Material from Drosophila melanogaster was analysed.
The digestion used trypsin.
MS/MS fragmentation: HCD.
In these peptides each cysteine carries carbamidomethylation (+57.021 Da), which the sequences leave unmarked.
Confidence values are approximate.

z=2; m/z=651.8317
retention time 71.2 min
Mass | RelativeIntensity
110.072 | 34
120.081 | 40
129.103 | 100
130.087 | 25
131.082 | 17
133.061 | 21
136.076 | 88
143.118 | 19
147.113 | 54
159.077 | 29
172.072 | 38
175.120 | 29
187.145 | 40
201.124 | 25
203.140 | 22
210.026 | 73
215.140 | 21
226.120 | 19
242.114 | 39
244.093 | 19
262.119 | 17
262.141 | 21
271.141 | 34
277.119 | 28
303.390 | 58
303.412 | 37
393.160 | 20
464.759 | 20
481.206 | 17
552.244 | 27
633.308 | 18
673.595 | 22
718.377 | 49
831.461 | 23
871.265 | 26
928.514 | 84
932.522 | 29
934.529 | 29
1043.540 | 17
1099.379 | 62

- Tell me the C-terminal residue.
  The residue is lysine (K).

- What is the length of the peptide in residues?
  12 residues in total.

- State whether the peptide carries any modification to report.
  No modification to report.

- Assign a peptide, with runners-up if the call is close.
  ASTDPLSIQNEK
Match probability: 99%

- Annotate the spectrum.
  [(129.103, "y1-H2O"), (928.514, "y8"), (147.113, "y1"), (718.377, "y6"), (242.114, "b3-H2O"), (159.077, "b2"), (130.087, "y1-NH3"), (831.461, "y7"), (464.759, "y8 2+"), (1043.540, "y9"), (131.082, "a2")]

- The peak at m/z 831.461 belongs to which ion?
  m/z 831.461, ion y7, the last 7 residues (LSIQNEK), charge 1+.

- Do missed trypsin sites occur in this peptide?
  No missed sites.